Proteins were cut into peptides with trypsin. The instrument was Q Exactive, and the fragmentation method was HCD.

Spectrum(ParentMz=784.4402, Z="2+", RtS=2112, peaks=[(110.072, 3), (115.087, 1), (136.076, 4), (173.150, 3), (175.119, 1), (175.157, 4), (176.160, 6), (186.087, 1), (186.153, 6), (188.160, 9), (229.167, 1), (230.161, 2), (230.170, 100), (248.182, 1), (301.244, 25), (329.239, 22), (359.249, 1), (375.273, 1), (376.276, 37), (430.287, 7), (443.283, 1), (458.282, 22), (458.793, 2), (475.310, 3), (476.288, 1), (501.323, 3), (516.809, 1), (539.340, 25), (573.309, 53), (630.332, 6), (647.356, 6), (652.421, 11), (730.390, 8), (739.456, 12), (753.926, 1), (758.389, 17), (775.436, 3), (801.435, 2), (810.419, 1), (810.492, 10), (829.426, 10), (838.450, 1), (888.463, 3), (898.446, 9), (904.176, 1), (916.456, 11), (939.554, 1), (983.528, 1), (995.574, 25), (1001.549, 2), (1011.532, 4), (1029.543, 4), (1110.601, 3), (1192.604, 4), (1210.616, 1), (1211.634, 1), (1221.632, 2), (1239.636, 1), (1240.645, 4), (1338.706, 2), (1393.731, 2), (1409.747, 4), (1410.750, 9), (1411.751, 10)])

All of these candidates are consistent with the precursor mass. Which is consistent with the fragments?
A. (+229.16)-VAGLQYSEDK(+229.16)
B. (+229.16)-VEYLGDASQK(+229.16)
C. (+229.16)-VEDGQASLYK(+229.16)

C, which is (+229.16)-VEDGQASLYK(+229.16).

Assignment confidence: almost certain, 99%
Fragment matches: y1 376.276 | y2 539.340 | y3 652.421 | y4 739.456 | y5 810.492 | y7 995.574 | y8 1110.601 | y9 1239.636 | b1 329.239 | b2 458.282 | b3 573.309 | b4 630.332 | b5 758.389 | b6 829.426 | b7 916.456 | b8 1029.543 | b9 1192.604 | y1-NH3 359.249 | y9-H2O 1221.632 | b7-H2O 898.446 | b8-H2O 1011.532 | a1 301.244 | a2 430.287 | a5 730.390 | a6 801.435 | a7 888.463 | a8 1001.549 | p-H2O^2 775.436 | GQ internal 186.087 | immonium Y 136.076 | tag ion 230.170